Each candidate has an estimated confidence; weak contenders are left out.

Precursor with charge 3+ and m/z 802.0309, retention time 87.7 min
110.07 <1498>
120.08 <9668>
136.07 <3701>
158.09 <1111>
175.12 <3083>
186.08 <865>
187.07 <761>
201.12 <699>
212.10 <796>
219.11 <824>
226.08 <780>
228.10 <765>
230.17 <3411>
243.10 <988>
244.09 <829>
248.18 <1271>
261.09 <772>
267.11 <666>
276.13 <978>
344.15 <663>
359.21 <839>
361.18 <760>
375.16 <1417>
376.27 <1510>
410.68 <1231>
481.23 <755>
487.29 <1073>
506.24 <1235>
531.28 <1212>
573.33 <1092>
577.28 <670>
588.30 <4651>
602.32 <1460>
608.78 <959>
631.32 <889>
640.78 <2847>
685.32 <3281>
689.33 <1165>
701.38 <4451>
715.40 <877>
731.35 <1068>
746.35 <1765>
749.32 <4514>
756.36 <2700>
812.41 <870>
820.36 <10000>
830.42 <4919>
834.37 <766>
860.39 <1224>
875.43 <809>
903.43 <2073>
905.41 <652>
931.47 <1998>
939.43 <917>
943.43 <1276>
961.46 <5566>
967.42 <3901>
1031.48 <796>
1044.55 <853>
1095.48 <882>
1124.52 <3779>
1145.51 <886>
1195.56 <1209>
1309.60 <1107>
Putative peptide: [TMT6plex]-EM[Oxidation]QDAFQNAYMELGGLGER (99%)
Chemical formula: C99[13C]4H159N26[15N]O35S2 | Monoisotopic mass: 2403.1038 Da | Precursor mass error: -13.7 ppm | Cleavages seen: 15 of 18 | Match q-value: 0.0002 | From protein: Sodium/potassium-transporting ATPase subunit alpha-2 (Atp1a2, Q6PIE5) | Residues: 530-548 | Protein's organism: Mus musculus | Precursor neutral mass: 2403.071 Da
Peak identities: b5 at 820.36 | imm F at 120.08 | y9 at 961.46 | y8 at 830.42 | y6 at 588.30 | b4 at 749.32 | y7 at 701.38 | b6 at 967.42 | y10 at 1124.52 | imm Y at 136.07 | tag ion at 230.17 | b4-CH4SO at 685.32 | y1 at 175.12 | b5-CH4SO at 756.36 | b6-CH4SO at 903.43 | b2 at 506.24 | y5 at 531.28 | y11 at 1195.56 | y1-NH3 at 158.09 | y12 at 1309.60 | int. QN at 243.10 | int. FQ at 276.13 | a6 at 939.43 | b7 at 1095.48 | y8-H2O at 812.41 | int. NA at 186.08 | b1 at 359.21 | int. QD at 244.09 | int. AF at 219.11 | b7-CH4SO at 1031.48 | int. ME at 261.09 | int. DA at 187.07 | y3 at 361.18 | y3-NH3 at 344.15

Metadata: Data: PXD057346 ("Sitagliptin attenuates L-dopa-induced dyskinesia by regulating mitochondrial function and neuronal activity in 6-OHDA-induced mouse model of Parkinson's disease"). Organism(s): Mus musculus. Sample conditions: run type: fraction series; material: striatum; mixed conditions: vehicle + L-dopa and sitagliptin + L-dopa; fraction: fraction 11. Proteolytic enzyme: trypsin. Fragmentation was carried out by HCD, with Orbitrap Exploris 240 as the instrument.